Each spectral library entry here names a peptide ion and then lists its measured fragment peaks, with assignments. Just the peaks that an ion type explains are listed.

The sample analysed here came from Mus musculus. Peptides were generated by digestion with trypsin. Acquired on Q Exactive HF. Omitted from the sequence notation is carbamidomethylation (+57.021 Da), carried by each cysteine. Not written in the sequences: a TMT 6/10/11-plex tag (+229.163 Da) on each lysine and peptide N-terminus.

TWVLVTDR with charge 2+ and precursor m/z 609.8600
112.09 7 immonium R-NH3
158.09 13 y1-NH3
159.09 8 immonium W
175.12 62 y1
230.17 100 intact tag
273.12 6 y2-NH3
290.15 4 y2
303.22 10 a1
331.22 18 b1
374.17 6 y3-NH3
391.20 1 y3
399.24 3 internal WVL
473.24 1 y4-NH3
489.30 5 a2
499.29 2 b2-H2O
517.30 24 b2
588.37 7 a3
600.85 1 prec-H2O++
603.35 6 y5
616.37 33 b3
701.45 2 a4
702.41 5 y6
729.45 24 b4
828.52 4 b5
888.50 9 y7
Certainty: confident

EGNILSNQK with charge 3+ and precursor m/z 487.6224
101.07 2 immonium Q
201.12 1 internal LS
202.08 2 internal SN
230.17 32 intact tag
244.16 2 y2-NH3++
331.22 2 a1
359.21 8 b1
376.28 30 y1
416.23 10 b2
502.28 24 a3
504.33 10 y2
530.28 100 b3
601.35 3 y3-NH3
615.37 34 a4
618.38 7 y3
643.36 32 b4
687.39 2 y4-H2O
688.38 8 y4-NH3
705.41 15 y4
756.45 3 b5
Certainty: confident

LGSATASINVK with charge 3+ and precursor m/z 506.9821
141.07 2 internal SA-H2O
145.10 3 internal AT-CO
155.08 3 internal AT-H2O
159.08 2 internal SA
173.09 2 internal AT
173.13 15 internal SI-CO
183.11 1 internal SI-H2O
186.12 9 internal NV-CO
201.12 3 internal SI
214.12 2 internal NV
228.13 3 internal IN
230.17 86 intact tag
315.26 12 a1
343.25 17 b1
359.25 1 y1-NH3
372.28 2 a2
376.28 100 y1
400.28 14 b2
457.33 3 y2-H2O
459.31 10 a3
469.30 7 b3-H2O
475.35 30 y2
487.31 40 b3
530.35 19 a4
540.34 4 b4-H2O
558.35 50 b4
572.36 18 y3-NH3
589.39 54 y3
631.40 11 a5
641.38 34 b5-H2O
659.39 50 b5
712.42 6 b6-H2O
730.43 30 b6
772.47 3 y5-NH3
789.46 8 a7
799.45 35 b7-H2O
817.46 25 b7
860.54 1 y6
Certainty: confident